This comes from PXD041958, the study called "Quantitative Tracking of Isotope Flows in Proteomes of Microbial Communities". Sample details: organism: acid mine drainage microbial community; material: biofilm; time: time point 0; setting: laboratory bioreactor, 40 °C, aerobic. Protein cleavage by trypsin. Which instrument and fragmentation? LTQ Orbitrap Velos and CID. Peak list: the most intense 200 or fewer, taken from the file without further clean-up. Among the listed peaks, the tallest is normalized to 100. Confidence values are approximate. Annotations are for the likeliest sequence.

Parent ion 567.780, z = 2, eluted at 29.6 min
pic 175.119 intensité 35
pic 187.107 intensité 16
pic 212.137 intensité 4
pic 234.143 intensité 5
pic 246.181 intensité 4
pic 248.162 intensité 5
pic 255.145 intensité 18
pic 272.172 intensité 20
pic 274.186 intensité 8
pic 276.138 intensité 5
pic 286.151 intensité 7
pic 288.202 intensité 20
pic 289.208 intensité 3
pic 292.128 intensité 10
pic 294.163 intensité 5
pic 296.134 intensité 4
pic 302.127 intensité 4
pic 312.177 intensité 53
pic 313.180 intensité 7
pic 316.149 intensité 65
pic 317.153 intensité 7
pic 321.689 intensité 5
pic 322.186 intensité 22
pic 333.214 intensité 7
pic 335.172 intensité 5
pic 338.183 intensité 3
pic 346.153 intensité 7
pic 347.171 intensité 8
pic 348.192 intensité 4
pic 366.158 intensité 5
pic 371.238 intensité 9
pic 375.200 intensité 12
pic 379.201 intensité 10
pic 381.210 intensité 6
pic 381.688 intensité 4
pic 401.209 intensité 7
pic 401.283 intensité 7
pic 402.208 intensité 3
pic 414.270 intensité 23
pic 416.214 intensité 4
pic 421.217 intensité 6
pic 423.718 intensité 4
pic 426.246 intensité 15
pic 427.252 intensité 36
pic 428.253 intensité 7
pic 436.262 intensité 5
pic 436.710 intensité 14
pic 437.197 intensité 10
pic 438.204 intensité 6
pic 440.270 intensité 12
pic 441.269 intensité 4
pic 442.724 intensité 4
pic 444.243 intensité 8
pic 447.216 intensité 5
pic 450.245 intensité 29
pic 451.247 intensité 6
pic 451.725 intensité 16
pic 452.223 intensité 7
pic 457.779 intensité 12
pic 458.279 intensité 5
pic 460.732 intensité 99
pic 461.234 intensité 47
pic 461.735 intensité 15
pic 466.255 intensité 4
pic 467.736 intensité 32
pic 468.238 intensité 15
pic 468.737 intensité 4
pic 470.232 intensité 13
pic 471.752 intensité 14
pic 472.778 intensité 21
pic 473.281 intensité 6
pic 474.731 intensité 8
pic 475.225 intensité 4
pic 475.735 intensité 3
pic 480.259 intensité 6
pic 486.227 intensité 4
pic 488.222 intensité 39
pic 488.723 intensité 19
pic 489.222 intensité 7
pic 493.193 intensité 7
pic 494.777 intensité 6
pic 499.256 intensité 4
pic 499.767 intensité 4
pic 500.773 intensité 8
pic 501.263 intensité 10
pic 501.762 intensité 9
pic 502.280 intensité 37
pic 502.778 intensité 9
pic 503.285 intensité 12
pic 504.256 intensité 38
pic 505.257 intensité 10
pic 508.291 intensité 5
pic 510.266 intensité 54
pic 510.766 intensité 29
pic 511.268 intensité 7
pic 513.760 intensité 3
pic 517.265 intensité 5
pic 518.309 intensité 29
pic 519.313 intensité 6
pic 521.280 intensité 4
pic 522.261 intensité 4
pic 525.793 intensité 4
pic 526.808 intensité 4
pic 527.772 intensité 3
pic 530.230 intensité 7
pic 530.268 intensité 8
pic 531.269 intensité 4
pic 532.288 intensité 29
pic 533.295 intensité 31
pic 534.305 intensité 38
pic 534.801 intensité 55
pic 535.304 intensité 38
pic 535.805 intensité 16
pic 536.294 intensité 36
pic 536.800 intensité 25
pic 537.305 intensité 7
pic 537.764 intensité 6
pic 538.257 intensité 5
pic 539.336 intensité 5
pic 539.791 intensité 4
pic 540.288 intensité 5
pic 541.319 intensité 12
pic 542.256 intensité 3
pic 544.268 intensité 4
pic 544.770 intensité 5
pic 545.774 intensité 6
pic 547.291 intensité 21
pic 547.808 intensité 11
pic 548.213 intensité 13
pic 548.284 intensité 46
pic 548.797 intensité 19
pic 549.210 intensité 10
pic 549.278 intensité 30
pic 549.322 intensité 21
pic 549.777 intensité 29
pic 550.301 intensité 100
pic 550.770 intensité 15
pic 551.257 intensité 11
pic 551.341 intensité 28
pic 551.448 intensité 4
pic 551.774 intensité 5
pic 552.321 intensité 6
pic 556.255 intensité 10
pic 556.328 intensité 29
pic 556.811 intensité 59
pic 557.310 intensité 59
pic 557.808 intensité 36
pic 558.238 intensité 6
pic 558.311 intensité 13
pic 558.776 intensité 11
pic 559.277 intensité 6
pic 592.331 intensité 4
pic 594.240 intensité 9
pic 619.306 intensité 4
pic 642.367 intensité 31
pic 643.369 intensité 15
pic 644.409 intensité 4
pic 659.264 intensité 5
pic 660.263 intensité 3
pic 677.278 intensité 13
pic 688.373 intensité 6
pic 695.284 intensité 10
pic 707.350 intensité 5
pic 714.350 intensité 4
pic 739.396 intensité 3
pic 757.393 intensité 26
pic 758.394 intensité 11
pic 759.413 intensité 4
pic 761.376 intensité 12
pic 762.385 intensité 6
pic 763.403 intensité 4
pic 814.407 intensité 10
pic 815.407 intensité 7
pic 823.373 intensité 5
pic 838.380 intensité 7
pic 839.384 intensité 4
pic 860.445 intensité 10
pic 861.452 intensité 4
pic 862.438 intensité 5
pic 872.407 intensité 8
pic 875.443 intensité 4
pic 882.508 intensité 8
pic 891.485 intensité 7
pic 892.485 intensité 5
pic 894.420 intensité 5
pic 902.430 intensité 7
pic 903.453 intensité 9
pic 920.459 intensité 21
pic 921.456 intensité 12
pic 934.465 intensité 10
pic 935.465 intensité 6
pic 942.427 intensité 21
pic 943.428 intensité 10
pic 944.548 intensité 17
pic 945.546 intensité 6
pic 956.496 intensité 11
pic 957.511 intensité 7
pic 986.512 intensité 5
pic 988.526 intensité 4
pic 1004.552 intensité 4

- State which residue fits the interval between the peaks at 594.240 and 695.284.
  The spacing comes out at 101.044. That corresponds to threonine (T), residue mass 101.048.

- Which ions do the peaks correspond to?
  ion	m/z
y1	175.119
a2	187.107
y2	312.177
y2 M+1	313.180
y5²⁺	321.689
y6²⁺	379.201
y3	440.270
y3 M+1	441.269
y7-H2O²⁺	451.725
y7-H2O²⁺ M+1	452.223
y7²⁺	460.732
y7²⁺ M+1	461.234
y7²⁺ M+2	461.735
b4	493.193
y8-H2O²⁺	501.263
y8-H2O²⁺ M+1	501.762
y8²⁺	510.266
y8²⁺ M+1	510.766
y8²⁺ M+2	511.268
y4	541.319
parent-H2O²⁺	558.776
parent-H2O²⁺ M+1	559.277
b5	594.240
y5	642.367
y5 M+1	643.369
b6-H2O	677.278
b6	695.284
y6	757.393
y6 M+1	758.394
y7	920.459
y7 M+1	921.456
b8-H2O	942.427
b8-H2O M+1	943.428

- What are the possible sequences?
  DVYDTTKHR
Confidence in the match: 0.99

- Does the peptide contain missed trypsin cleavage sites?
  The number of missed sites is 1: after K7.